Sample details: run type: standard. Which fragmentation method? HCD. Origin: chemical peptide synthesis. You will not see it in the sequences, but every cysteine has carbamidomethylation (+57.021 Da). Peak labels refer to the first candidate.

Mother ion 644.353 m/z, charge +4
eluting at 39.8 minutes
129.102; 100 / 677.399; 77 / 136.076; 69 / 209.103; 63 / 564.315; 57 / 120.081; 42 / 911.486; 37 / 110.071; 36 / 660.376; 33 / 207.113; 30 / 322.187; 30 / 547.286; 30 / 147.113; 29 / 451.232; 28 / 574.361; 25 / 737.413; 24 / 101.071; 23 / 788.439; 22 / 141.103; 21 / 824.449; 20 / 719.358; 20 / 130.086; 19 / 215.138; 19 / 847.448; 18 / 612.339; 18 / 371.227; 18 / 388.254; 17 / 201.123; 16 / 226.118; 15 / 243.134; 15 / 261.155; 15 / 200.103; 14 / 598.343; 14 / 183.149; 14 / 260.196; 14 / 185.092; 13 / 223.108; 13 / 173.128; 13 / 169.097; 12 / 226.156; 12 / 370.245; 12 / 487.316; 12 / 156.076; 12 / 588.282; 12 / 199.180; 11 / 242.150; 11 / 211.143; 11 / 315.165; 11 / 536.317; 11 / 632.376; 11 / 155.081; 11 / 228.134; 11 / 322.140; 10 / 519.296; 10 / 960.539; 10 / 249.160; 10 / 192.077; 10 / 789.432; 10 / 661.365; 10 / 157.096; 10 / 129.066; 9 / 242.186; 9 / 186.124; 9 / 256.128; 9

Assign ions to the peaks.
| m/z | ion |
|---|---|
| 129.102 | y(1)-H2O |
| 677.399 | b(6) |
| 136.076 | immonium Y |
| 209.103 | b(2) |
| 564.315 | b(5) |
| 911.486 | y(8) |
| 110.071 | immonium H |
| 660.376 | b(12)-NH3^2+ |
| 322.187 | b(3) |
| 547.286 | y(10)-NH3^2+ |
| 147.113 | y(1) |
| 451.232 | b(4) |
| 574.361 | y(5) |
| 737.413 | y(6) |
| 101.071 | immonium Q |
| 824.449 | y(7) |
| 130.086 | y(1)-NH3 |
| 215.138 | internal LE-CO |
| 612.339 | b(11)^2+ |
| 371.227 | y(3)-NH3 |
| 388.254 | y(3) |
| 226.118 | b(4)^2+ |
| 243.134 | internal LE |
| 200.103 | internal QA |
| 183.149 | internal LP-CO |
| 260.196 | y(2) |
| 226.156 | internal PK |
| 370.245 | y(3)-H2O |
| 487.316 | y(4) |
| 242.150 | internal IQ |
| 211.143 | internal LP |
| 315.165 | internal SVQ |
| 536.317 | a(5) |
| 228.134 | internal VQ |
| 322.140 | internal TGY |
| 789.432 | y(21)^3+ |
| 242.186 | y(2)-H2O |

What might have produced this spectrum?
AHLELLPKTGYIQAQSSYSVQLK, 99%
Probably mixed in: APSFTSQDFHGDVNLLKEESLNK (4+, m/z 644.82): b(2) 169.097, b(3) 256.128, y(2) 261.155, y(6) 719.358, y(7) 847.448, y(8) 960.539